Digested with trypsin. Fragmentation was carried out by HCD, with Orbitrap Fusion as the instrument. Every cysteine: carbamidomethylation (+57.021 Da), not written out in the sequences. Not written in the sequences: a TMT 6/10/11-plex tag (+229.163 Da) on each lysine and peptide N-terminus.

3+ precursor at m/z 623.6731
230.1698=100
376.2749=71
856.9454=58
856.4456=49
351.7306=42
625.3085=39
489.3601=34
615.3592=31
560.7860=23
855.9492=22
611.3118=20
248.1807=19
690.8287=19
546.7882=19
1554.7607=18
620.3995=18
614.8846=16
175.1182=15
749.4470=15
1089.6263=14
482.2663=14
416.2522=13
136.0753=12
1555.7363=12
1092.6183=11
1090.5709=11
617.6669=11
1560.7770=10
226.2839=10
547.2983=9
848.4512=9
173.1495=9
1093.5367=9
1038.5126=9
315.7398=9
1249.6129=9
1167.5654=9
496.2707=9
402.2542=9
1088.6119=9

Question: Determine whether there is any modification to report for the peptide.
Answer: No, none to report.

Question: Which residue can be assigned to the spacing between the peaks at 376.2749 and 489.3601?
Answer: Peak-to-peak difference 113.0852; matches leucine or isoleucine (L/I), residue mass 113.0841.

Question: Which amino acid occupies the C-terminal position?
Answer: K, that is, lysine.

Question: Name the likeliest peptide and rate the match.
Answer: KDECEEMLK - 99%

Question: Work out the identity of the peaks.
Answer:
tag ion	230.1698
b2++	351.7306
y1	376.2749
b3++	416.2522
y2	489.3601
b4++	496.2707
b5++	560.7860
parent-H2O+++	617.6669
y3	620.3995
b6++	625.3085
b7++	690.8287
y4	749.4470
y6	1038.5126
y7	1167.5654
b6	1249.6129

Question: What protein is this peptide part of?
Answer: Kinetochore-associated protein 1 (KNTC1, P50748), residues 977 to 985.

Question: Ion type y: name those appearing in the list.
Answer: y1, y2, y3, y4, y6 and y7.